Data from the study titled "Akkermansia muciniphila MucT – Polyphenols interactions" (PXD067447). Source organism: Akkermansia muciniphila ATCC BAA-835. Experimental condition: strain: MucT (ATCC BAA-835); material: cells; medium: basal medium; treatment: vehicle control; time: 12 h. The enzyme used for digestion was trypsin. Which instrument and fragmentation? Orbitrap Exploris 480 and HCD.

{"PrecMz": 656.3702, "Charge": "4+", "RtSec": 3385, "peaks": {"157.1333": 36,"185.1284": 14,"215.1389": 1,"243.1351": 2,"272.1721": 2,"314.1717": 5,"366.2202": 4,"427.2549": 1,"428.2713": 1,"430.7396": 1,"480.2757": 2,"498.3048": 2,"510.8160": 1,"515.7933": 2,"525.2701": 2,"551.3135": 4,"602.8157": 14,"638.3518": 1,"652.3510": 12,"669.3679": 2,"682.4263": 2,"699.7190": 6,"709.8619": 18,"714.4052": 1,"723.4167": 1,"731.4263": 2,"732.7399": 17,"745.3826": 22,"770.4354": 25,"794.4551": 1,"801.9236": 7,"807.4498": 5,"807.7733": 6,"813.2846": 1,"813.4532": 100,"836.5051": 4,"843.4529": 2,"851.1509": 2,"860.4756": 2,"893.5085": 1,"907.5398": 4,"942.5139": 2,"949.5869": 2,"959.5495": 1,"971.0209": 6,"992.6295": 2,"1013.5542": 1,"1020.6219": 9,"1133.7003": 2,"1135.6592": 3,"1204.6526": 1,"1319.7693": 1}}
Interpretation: AIELVRPGALLADVCAAVEGFVRPR, 99%
Elemental formula: C117H196N34O32S
Error: +1.6 ppm
Matched intensity: 93%
Cleavages seen: 20 of 24
Precursor neutral mass: 2621.452 Da
Ions assigned: 272.1721 y2; 428.2713 y3; 731.4263 y6; 366.2202 y6(2+); 860.4756 y7; 430.7396 y7(2+); 959.5495 y8; 480.2757 y8(2+); 515.7933 y9(2+); 551.3135 y10(2+); 602.8157 y11(2+); 652.3510 y12(2+); 709.8619 y13(2+); 745.3826 y14(2+); 801.9236 y15(2+); 971.0209 y19(2+); 699.7190 y20(3+); 732.7399 y21(3+); 770.4354 y22(3+); 813.4532 y23(3+); 851.1509 y24(3+); 185.1284 b2; 314.1717 b3; 427.2549 b4; 682.4263 b6; 836.5051 b8; 907.5398 b9; 1020.6219 b10; 510.8160 b10(2+); 1133.7003 b11; 1319.7693 b13; 714.4052 y6-NH3; 843.4529 y7-NH3; 942.5139 y8-NH3; 1013.5542 y9-NH3; 157.1333 a2; 992.6295 a10; 215.1389 IE-CO internal; 243.1351 IE internal; 498.3048 ELVR internal